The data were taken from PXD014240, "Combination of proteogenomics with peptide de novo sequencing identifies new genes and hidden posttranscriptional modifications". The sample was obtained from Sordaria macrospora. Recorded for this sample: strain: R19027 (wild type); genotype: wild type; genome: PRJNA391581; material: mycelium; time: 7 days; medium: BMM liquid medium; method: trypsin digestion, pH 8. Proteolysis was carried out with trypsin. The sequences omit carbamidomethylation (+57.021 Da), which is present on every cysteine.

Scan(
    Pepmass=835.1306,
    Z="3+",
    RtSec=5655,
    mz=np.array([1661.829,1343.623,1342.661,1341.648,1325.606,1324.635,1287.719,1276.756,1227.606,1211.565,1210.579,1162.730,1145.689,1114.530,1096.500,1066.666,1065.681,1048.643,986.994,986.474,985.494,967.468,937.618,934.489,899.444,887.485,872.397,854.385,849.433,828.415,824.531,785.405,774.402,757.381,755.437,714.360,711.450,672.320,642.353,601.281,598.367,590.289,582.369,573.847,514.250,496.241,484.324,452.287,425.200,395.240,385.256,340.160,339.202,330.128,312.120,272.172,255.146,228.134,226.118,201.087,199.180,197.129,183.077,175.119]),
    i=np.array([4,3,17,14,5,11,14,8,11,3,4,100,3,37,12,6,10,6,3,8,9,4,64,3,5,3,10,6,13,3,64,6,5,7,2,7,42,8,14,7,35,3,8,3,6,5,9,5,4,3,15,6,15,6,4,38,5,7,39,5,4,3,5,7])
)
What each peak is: 175.119 (y1), 272.172 (y2), 385.256 (y3), 484.324 (y4), 598.367 (y5), 711.450 (y6), 824.531 (y7), 937.618 (y8), 1065.681 (y9), 1162.730 (y10), 1276.756 (y11), 201.087 (b2), 330.128 (b3), 514.250 (b5), 642.353 (b6), 757.381 (b7), 872.397 (b8), 985.494 (b9), 1114.530 (b10), 1227.606 (b11), 1341.648 (b12), 255.146 (y2-NH3), 1048.643 (y9-NH3), 1145.689 (y10-NH3), 183.077 (b2-H2O), 312.120 (b3-H2O), 425.200 (b4-H2O), 496.241 (b5-H2O), 854.385 (b8-H2O), 967.468 (b9-H2O), 1096.500 (b10-H2O), 1210.579 (b11-NH3), 1324.635 (b12-NH3), 1661.829 (b15-H2O), 226.118 (int PQ), 228.134 (int IN), 339.202 (int PQL), 340.160 (int NPQ), 452.287 (int PQLL), 1342.661 (b12 iso1)
Proposed sequence: EAELAKDDIEINPQLLINVLPR - secure
Modified residues: none
Mass error: +0.2 ppm
Cleavages seen: 19 of 21
Protein: Multifunctional methyltransferase subunit trm112 (SMACR_07539, A0A8S8ZYE2)